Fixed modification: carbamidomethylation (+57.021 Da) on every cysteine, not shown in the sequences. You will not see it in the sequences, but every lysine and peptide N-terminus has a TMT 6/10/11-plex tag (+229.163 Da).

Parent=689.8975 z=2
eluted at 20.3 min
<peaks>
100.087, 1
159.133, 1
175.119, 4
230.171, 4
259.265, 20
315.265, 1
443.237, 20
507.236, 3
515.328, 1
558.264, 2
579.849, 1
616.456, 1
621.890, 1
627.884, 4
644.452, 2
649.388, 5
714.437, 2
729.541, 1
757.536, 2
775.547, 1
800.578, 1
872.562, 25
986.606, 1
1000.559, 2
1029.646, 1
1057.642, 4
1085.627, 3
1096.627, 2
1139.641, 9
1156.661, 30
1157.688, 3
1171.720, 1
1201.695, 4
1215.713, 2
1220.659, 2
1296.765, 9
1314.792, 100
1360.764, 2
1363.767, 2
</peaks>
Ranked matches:
- GKLN(deam)GGAM(ox)R (confidence 99%)
PTMs: deamidation on N4 and oxidation on M8
Elemental formula: C52[13C]8H105N15[15N]2O17S
Matched intensity: 25%
Backbone bonds with an ion: 6 of 8
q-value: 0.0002
From protein: Glyceraldehyde-3-phosphate dehydrogenase 1 (gapA, P09124)
Position in protein: 225-233
Taxon: Bacillus subtilis
Annotation: 175.119 y1+; 230.171 whole tag; 443.237 y5-CH4SO+; 507.236 y5+; 558.264 y6-CH4SO+; 616.456 a2+; 644.452 b2+; 729.541 a3+; 757.536 b3+; 872.562 b4+; 986.606 b6+; 1029.646 a7+; 1057.642 b7+

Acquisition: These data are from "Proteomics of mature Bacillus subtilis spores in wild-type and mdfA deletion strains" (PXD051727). The sample analysed here came from Bacillus subtilis PY79. Recorded for this sample: strain: PY79; material: mature spores; extract: high pH reversed-phase peptide fraction; fraction: 5. Protease for the digest: trypsin. The experiment used Orbitrap Fusion as its mass spectrometer.